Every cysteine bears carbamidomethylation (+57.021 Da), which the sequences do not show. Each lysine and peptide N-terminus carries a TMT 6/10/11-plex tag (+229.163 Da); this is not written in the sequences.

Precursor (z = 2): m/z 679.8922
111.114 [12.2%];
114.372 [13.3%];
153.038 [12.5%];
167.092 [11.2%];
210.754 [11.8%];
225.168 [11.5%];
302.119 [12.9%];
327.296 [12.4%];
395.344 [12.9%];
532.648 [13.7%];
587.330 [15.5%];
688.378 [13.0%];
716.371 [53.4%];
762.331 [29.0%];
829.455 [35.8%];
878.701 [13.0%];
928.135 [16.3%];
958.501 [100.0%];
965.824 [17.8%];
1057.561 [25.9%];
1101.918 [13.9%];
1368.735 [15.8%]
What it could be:
1. DLEELEVILG	99%
Share of listed intensity explained: 51% | Bonds covered: 5 of 9 | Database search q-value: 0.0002 | Measured neutral mass: 1357.770 Da
Peak labels:
b3 587.330
b4 716.371
b5 829.455
b6 958.501
b7 1057.561
a4 688.378

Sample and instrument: Topical application of a cactus (Notocactus ottonis) cell extract, minoxidil (positive control) or vehicle was tested for hair growth in mice. Back skin was sampled at 1, 2 and 3 weeks for TMT-based proteomics. Sample details: organism: Mus musculus; material: skin; treatment: vehicle (propylene glycol, ethanol, water); time: 1 week; fraction: 4. The protease used was trypsin. How were the spectra acquired? On Q Exactive, using HCD.